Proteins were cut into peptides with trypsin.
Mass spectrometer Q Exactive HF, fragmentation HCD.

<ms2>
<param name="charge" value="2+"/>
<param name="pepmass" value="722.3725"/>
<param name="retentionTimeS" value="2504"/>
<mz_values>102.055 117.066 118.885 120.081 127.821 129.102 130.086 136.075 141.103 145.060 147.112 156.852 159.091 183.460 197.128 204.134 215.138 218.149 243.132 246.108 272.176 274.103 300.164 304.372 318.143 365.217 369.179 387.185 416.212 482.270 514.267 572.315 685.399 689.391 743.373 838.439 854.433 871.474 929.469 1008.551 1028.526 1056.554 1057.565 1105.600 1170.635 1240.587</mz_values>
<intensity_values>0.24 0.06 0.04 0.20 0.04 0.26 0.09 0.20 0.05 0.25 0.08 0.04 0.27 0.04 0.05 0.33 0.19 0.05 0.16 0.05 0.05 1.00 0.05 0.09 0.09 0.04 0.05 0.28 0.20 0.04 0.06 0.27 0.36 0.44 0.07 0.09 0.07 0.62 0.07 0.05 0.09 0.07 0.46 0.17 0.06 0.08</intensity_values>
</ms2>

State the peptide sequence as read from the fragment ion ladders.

A precursor at m/z 722.3725 with charge 2+ means a neutral mass of 1442.730 Da.

We read the y series from the C-terminus, starting from water plus a proton (19.018):
y1 147.112: +128.094 = K
y2 204.134: +57.022 = G
y4 416.212: +212.078 = possibly D + P (order not shown)
y5 572.315: +156.103 = R
y6 685.399: +113.084 = L/I
y7 871.474: +186.075 = W
y9 1170.635: +299.161 = possibly L/I + W (order not shown)
Delta mass, final y ion to intact peptide (MH+): 273.10 = possibly S + W (order not shown)

b series, N-terminal residue first, counted from a proton (1.007):
b2 145.060: +144.053 = possibly G + S (order not shown)
b3 274.103: +129.043 = E
b4 387.185: +113.082 = L/I
b? 1028.526: +641.341 = a gap that this step does not resolve

b 387.185 plus y 871.474 differs from the neutral mass plus two protons by 186.09 = W

Sequence with mass gaps: <144.053>ELWWLR<212.078>GK. L stands for leucine or isoleucine, which have the same mass.

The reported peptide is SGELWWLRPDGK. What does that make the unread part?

144.053 = SG (calculated 144.053)
212.078 = PD (calculated 212.080)
The peptide's calculated mass is 1442.731 Da.

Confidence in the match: very high
Assignments: E immonium = 102.055, a2 = 117.066, y1-H2O = 129.102, y1-NH3 = 130.086, b2 = 145.060, y1 = 147.112, W immonium = 159.091, y2 = 204.134, internal-EL-CO = 215.138, internal-EL = 243.132, a3 = 246.108, b3 = 274.103, b4-H2O = 369.179, b4 = 387.185, y4 = 416.212, internal-LRPD = 482.270, y5 = 572.315, y6 = 685.399, y7 = 871.474, b8 = 1028.526, y9 = 1170.635